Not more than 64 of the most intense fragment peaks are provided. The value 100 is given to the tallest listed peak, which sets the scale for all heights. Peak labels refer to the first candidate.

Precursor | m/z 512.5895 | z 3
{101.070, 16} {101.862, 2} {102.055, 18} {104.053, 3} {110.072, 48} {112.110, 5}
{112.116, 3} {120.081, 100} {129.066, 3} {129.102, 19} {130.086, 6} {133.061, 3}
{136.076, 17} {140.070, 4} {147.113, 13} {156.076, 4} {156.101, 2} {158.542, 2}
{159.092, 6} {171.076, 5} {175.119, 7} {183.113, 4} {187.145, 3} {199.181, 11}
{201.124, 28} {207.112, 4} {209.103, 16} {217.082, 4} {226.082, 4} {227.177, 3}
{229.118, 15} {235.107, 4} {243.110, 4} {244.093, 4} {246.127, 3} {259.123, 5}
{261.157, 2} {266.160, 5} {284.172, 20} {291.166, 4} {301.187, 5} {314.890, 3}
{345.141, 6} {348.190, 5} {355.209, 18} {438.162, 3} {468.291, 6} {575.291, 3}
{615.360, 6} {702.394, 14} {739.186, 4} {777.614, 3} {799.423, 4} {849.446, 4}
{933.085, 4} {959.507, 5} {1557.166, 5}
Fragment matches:
* 147.113 = y1 +K
* 284.172 = y2 +H
* 355.209 = y3 +A
* 468.291 = y4 +I
* 615.360 = y5 +F
* 702.394 = y6 +S
* 229.118 = b2 +VE
* 129.102 = y1-H2O
* 130.086 = y1-NH3
* 266.160 = y2-H2O
* 201.124 = a2
* 207.112 = int FS-CO
* 209.103 = int AH
* 217.082 = int TD
* 235.107 = int FS
* 243.110 = int QN
* 244.093 = int DQ
* 345.141 = int TDQ
* 348.190 = int SFI
* 101.070 = imm Q
* 102.055 = imm E
* 110.072 = imm H
* 120.081 = imm F
Sequences that fit:
1) VETDQNFSFIAHK (firm)
Precursor error: +3.3 ppm
Intensity explained: 72%
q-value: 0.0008
Protein match: UDP-N-acetylglucosamine 1-carboxyvinyltransferase (murA, S5ZQ82)
Measured neutral mass: 1534.747 Da
Order not fixed by the main ion series: V1-E2, T3-F7

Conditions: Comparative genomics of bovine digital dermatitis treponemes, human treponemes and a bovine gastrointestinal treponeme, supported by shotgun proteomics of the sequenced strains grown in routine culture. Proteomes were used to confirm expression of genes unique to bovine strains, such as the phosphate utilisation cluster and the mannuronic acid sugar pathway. The sample: organism: Treponema pedis; material: cell pellet. Cleaved with trypsin. Acquired on Q Exactive.